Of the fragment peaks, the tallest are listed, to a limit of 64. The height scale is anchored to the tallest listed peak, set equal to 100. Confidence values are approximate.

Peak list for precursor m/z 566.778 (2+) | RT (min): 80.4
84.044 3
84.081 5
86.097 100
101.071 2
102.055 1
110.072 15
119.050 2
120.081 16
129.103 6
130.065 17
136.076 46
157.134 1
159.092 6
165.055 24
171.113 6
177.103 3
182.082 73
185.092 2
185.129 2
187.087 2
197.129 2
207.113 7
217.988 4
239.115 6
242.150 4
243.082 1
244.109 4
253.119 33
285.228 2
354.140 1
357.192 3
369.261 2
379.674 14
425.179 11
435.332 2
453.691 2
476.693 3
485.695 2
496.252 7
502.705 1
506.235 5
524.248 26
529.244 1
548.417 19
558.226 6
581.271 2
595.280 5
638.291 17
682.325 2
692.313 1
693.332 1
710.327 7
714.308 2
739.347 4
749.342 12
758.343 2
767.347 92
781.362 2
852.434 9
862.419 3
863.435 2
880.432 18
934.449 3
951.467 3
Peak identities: imm L/I 86.097, imm H 110.072, imm Y 136.076, int(LA-CO) 157.134, imm W 159.092, int(AV) 171.113, y1 182.082, int(LA) 185.129, b2 239.115, int(GLA) 242.150, int(WG) 244.109, y2 253.119, b3 354.140, int(AVW) 357.192, b4 425.179, a5 496.252, b5-H2O 506.235, b5 524.248, b6-H2O 692.313, b6 710.327, b7-H2O 749.342, b7 767.347, a8 852.434, b8-H2O 862.419, b8 880.432, b9 951.467
Best candidate: HTDAVWGLAY
Probability correct: 0.99
Elemental formula: C53H73N13O15
Matched intensity: 72%
Bonds covered: 8 of 9
Residues the ladder does not order: H1-T2

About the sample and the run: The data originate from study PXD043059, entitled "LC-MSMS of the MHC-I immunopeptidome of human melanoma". The sample comes from Homo sapiens. Experimental condition: extract: MHC class I immunoprecipitated peptides. There was no protease digestion in this experiment. The spectra were recorded on orbitrap.